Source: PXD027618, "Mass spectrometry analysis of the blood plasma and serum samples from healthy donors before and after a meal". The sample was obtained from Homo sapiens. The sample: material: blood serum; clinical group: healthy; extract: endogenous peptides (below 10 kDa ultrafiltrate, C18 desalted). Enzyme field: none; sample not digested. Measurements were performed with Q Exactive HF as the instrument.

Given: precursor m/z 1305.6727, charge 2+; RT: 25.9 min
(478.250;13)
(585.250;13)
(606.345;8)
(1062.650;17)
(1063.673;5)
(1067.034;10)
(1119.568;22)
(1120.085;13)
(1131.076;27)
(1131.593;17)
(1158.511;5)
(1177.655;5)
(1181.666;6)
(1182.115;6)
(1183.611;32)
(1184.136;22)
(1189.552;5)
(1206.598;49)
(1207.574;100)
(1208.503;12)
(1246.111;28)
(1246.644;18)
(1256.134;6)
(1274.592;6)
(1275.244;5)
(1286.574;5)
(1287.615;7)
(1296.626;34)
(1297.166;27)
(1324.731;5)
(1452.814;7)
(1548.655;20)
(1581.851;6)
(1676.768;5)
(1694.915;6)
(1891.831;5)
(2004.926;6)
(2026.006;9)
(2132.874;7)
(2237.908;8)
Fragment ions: 478.250 = y4, 606.345 = y5, 1062.650 = y9, 1177.655 = y10, 1324.731 = y11, 1452.814 = y12, 1581.851 = y13, 1119.568 = y19^2, 1183.611 = y20^2, 585.250 = b5, 1158.511 = b10, 1286.574 = b11, 1548.655 = b13, 1676.768 = b14, 1067.034 = b18^2, 1131.076 = b19^2, 1246.111 = b21^2, 1296.626 = p-18^2, 1297.166 = p-17^2
Sequence: [Acetyl]-SDKPDMAEIEKFDKSKLKKTET - 90%
Molecular formula: C113H188N28O40S
Precursor mass error: +1.9 ppm
Backbone bonds with an ion: 13 of 21
Protein: Thymosin beta-4 (TMSB4X, P62328)
Residues: 2-23
Taxon: Homo sapiens
Observed mass: 2609.331 Da
Residues whose order the peaks leave open: S1-D2, P4-D5, M6-I9, S15-L17, T20-E21